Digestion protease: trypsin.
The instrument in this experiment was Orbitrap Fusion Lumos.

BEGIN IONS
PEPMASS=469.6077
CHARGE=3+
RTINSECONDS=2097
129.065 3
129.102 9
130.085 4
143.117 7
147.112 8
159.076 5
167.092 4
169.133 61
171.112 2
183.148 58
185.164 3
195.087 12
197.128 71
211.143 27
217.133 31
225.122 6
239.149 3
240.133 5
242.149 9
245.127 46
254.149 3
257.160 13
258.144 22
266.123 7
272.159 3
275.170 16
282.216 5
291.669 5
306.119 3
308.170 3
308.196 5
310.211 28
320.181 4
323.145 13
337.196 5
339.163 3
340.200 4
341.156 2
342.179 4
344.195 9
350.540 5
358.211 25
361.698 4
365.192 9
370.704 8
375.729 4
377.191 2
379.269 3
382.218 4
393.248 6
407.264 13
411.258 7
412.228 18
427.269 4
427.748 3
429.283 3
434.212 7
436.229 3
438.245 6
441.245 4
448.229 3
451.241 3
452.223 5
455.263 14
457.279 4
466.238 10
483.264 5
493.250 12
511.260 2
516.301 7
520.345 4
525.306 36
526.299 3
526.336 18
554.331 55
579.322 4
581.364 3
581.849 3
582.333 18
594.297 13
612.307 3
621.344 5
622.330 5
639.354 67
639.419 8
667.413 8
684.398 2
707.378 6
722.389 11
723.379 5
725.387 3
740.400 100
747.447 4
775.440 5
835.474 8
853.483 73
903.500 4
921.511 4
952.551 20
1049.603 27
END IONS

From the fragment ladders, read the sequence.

The precursor appears at m/z 469.6077 with charge 3+; its neutral mass is 1405.801 Da.

We read the y series from the C-terminus, starting from water plus a proton (19.018):
y1 147.112: +128.094 = K
y2 275.170: +128.058 = Q
y3 412.228: +137.058 = H
y5 582.333: +170.105 = a mass that would fit A + V, or G + L/I
y6 639.354: +57.021 = G
y7 740.400: +101.046 = T
y8 853.483: +113.083 = L/I
y9 952.551: +99.068 = V
y10 1049.603: +97.052 = P
From the final y ion to the whole peptide (MH+): 357.21 = a gap of unknown composition

b series, read from the N-terminus, beginning at a proton (1.007):
b2 245.127: +244.120 = a mass that would fit F + P, or L/I + M
b3 358.211: +113.084 = L/I
b4 455.263: +97.052 = P
b5 554.331: +99.068 = V
b6 667.413: +113.082 = L/I

Putting the steps together: (244.120 Da)LPVLTG(170.105 Da)HQK. This is not a full sequence. Mass does not tell L from I, so L stands for either.

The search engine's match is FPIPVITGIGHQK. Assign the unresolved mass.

244.120: FP, 244.121 by calculation
170.105: IG, 170.106 by calculation
Calculated mass 1405.808 Da; observed 1405.801 Da.

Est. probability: 0.98
Fragment annotation: y1-H2O = 129.10 | y1-NH3 = 130.09 | int GI-CO = 143.12 | y1 = 147.11 | int TG = 159.08 | int GH-CO = 167.09 | int PV-CO = 169.13 | int GI = 171.11 | int PI-CO = 183.15 | int GH = 195.09 | int PV = 197.13 | int PI = 211.14 | a2 = 217.13 | b2 = 245.13 | int ITG-H2O = 254.15 | y2-H2O = 257.16 | y2-NH3 = 258.14 | int HQ = 266.12 | int ITG = 272.16 | y2 = 275.17 | y5^2 = 291.67 | int IGH = 308.17 | int PIP = 308.20 | int IPV = 310.21 | y6^2 = 320.18 | int GHQ = 323.15 | b3-H2O = 340.20 | y10^3 = 350.54 | b3 = 358.21 | y7-H2O^2 = 361.70 | int GIGH = 365.19 | y7^2 = 370.70 | int PIPV = 407.26 | int PVIT = 411.26 | y3 = 412.23 | a4 = 427.27 | int IGHQ = 436.23 | y4-H2O = 451.24 | y4-NH3 = 452.22 | b4 = 455.26 | y10-H2O^2 = 516.30 | int PIPVI = 520.35 | y10^2 = 525.31 | a5 = 526.34 | b5 = 554.33 | int PVITGI = 581.36 | y11^2 = 581.85 | y5 = 582.33 | y6-NH3 = 622.33 | y6 = 639.35 | a6 = 639.42 | b6 = 667.41 | y7-H2O = 722.39 | y7-NH3 = 723.38 | y7 = 740.40 | y8-H2O = 835.47 | y8 = 853.48 | y9 = 952.55 | y10 = 1049.60